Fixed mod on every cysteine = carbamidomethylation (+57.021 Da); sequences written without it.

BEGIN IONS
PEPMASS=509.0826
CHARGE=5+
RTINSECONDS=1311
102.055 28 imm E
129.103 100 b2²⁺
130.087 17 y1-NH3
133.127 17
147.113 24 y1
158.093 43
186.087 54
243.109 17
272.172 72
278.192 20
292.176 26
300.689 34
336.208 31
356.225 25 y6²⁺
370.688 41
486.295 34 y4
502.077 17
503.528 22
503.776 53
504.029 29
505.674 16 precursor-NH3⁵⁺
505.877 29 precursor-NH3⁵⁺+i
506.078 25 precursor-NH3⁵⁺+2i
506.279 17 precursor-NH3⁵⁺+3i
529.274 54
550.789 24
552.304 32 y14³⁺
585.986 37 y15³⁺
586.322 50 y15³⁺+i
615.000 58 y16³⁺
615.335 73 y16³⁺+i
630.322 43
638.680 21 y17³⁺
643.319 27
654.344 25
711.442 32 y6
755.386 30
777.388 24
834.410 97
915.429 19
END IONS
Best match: KKEELASTAEKTEQKEPKPLEK
How sure: 0.90
Mods: none
Molecular formula: C110H189N29O39
Error: +2.7 ppm
Explained intensity: 43%
Bond coverage: 8 of 21
Source protein: DnaJ homolog subfamily C member 12 (DNAJC12, Q9UKB3)
Protein's organism: Homo sapiens
Order taken from the database: E3-L5, A9-E16, P17-K18, P19-E21

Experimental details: The specimen is from Homo sapiens. Conditions of this sample: extract: whole proteome; method: triplex SILAC (light/medium/heavy), basic reversed-phase fractionation, Q Exactive; silac mix: light DMSO, medium lenalidomide 1 uM, heavy lenalidomide 10 uM; fraction: 09. The digest was prepared with trypsin. Fragment ions were generated by HCD.